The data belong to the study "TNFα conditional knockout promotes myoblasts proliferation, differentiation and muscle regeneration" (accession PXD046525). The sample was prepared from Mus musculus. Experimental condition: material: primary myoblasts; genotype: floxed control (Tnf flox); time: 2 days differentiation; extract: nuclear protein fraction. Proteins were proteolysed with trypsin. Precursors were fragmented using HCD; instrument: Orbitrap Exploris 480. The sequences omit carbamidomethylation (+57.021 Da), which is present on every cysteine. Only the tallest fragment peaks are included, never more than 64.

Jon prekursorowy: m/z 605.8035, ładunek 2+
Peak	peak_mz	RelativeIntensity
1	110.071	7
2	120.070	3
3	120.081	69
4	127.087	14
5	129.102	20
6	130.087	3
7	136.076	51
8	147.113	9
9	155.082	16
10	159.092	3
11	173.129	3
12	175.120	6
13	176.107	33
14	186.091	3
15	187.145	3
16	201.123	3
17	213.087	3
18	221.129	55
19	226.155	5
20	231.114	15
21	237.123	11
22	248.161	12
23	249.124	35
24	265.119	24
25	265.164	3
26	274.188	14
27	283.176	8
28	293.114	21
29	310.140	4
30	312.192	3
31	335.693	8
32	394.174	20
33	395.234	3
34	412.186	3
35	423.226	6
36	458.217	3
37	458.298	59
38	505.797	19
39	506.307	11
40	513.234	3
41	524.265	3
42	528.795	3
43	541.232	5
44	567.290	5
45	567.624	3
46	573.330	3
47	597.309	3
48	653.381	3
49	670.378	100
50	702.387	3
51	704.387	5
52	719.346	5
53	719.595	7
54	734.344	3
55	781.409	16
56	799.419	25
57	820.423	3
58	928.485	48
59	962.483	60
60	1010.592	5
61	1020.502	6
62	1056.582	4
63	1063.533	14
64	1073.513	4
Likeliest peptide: FTYEPDPITK (confidence 99%)
Calculated monoisotopic mass: 1209.5918 Da | Mass error: +0.6 ppm | Intensity explained: 71% | Bond coverage: 8 of 9 | Source protein: Signal transducer and activator of transcription 1 (Stat1, P42225)
Explained peaks:
147.113 → y1+
248.161 → y2+
458.298 → y4+
573.330 → y5+
670.378 → y6+
335.693 → y6++
799.419 → y7+
962.483 → y8+
1063.533 → y9+
249.124 → b2+
412.186 → b3+
541.232 → b4+
129.102 → y1-H2O+
130.087 → y1-NH3+
781.409 → y7-H2O+
231.114 → b2-H2O+
394.174 → b3-H2O+
221.129 → a2+
513.234 → a4+
213.087 → int PD
237.123 → int TY-CO
265.119 → int TY
293.114 → int YE
310.140 → int PDP
312.192 → int PIT
423.226 → int PDPI
120.081 → immonium F
136.076 → immonium Y